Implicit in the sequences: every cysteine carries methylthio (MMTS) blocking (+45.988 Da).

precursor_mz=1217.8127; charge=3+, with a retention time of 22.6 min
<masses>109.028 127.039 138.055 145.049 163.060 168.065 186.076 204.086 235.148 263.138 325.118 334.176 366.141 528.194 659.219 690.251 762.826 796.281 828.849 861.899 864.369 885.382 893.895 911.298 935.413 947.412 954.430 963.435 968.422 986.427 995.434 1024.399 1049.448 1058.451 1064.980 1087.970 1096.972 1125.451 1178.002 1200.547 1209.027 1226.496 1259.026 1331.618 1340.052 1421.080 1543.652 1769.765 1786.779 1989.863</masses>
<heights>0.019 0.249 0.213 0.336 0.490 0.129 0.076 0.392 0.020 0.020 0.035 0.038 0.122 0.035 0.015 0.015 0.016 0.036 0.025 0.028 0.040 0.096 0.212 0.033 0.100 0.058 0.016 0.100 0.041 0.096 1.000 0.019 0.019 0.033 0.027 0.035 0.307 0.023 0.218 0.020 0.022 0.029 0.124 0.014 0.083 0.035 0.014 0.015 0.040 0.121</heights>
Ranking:
* VYAIN(+1864.63)TTLDHSECM(+15.99)K 90%
Share of listed intensity explained: 63% | Bonds covered: 8 of 14 | Protein's organism: Saccharomyces cerevisiae | Precursor neutral mass: 3650.416 Da | Order not shown by the fragments: V1-Y2, I4-N5, S11-K15
What each peak is: 659.219 (y5) | 796.281 (y6) | 911.298 (y7) | 1024.399 (y8) | 1125.451 (y9) | 1226.496 (y10) | 762.826 (y13^2) | 263.138 (b2) | 334.176 (b3) | 235.148 (a2) | 138.055 (HexNAc fragment oxonium) | 168.065 (HexNAc-2H2O oxonium) | 186.076 (HexNAc-H2O oxonium) | 204.086 (HexNAc oxonium) | 366.141 (HexHexNAc oxonium) | 528.194 (Hex2HexNAc oxonium) | 893.895 (Y0^2) | 995.434 (Y1^2) | 1096.972 (Y2^2) | 1178.002 (Y3^2) | 1259.026 (Y4^2) | 1340.052 (Y5^2) | 1786.779 (Y0) | 1989.863 (Y1)

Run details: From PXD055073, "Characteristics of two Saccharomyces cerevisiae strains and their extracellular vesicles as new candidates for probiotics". This one is from Saccharomyces cerevisiae. Peptides were generated by digestion with trypsin. Instrument = Q Exactive.